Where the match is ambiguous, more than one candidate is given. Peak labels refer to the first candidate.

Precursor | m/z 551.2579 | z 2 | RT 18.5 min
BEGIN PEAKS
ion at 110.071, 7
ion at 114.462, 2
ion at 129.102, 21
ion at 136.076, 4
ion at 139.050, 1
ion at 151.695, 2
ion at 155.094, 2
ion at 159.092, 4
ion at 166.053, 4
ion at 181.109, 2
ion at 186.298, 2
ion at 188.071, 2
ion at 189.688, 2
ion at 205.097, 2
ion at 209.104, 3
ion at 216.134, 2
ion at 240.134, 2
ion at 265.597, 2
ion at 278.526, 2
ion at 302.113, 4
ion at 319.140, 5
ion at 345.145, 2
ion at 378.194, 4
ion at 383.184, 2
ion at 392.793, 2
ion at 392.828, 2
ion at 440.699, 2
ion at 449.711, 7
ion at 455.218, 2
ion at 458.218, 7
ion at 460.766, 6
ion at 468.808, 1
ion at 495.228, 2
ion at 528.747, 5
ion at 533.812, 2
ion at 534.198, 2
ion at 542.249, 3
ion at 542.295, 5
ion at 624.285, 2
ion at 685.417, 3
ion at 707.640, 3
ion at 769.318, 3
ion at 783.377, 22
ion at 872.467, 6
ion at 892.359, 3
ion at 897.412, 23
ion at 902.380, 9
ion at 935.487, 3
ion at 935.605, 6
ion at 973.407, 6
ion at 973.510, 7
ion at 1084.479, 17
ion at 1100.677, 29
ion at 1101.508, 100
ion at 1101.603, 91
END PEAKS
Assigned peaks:
  205.10 y1
  319.14 y2
  902.38 y8
  973.41 y9
  783.38 b8
  897.41 b9
  302.11 y2-17
  455.22 b5-17
  383.18 b8-18^2
  440.70 b9-17^2
  542.25 precursor-18^2
  1101.51 precursor
  110.07 imm(H)
  159.09 imm(W)
Putative peptide: KANSASSHNW [good]
Formula: C46H68N16O16 | Mass error: +1.2 ppm | Share of listed intensity explained: 41% | Source protein: Probable RNA-binding protein 19 (RBM19, Q9Y4C8) | Position in protein: 505-514 | Taxon: Homo sapiens | Neutral mass: 1100.501 Da | Order not shown by the fragments: N3-H8

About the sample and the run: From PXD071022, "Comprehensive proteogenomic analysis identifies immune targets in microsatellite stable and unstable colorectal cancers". The origin of the sample is Homo sapiens. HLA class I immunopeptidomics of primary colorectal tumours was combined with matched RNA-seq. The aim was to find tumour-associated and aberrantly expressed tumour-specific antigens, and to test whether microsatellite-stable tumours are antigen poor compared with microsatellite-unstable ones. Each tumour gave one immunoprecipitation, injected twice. Experimental condition: material: primary tumor tissue (colon); clinical group: colorectal adenocarcinoma; extract: HLA class I peptides (W6/32 immunoprecipitation). Keep in mind that nobody digested this sample with a protease before measuring it. The mass spectrometer used for acquisition was Orbitrap Ascend.